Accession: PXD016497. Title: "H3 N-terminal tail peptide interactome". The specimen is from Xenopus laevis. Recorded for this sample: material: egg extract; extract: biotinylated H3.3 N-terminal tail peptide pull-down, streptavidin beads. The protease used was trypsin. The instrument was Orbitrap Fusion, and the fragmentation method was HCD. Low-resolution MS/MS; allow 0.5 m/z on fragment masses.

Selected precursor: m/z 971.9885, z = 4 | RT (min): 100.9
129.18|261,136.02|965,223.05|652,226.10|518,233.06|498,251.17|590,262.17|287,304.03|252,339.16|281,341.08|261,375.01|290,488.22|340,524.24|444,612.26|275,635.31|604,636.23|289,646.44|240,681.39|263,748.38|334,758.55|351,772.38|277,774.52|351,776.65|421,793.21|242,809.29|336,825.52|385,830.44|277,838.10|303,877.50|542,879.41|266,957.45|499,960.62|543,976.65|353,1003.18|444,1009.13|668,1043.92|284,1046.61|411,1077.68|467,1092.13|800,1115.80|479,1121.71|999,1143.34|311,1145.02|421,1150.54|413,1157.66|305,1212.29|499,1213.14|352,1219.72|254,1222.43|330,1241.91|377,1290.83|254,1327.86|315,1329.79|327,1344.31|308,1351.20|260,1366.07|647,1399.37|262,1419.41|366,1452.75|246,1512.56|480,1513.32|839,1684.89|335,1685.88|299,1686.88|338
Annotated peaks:
y2: 262.17
y4: 488.22
y5: 635.31
y6: 748.38
y6²⁺: 375.01
y7: 877.50
y9: 1077.68
y15: 1684.89
y27²⁺: 1512.56
y31³⁺: 1150.54
y33³⁺: 1212.29
b2: 251.17
b5: 524.24
a2: 223.05
b23-H2O³⁺ or b23-NH3³⁺: 830.44
b29³⁺ or y28³⁺: 1046.61
imm Y: 136.02
y5 M+1: 636.23
y15 M+1: 1685.88
Ranking: {"YSADSPQLPQDLKGETFSHVFGTNTSSLELFLLSR": 0.90}
Mass error: -0.5 ppm
Matched intensity: 33%
Bond coverage: 11 of 34
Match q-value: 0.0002
Observed mass: 3883.925 Da
Residues whose order the peaks leave open: Y1-S2, A3-D4, P6-L8, P9-V20, F21-S26, S27-L28, S34-R35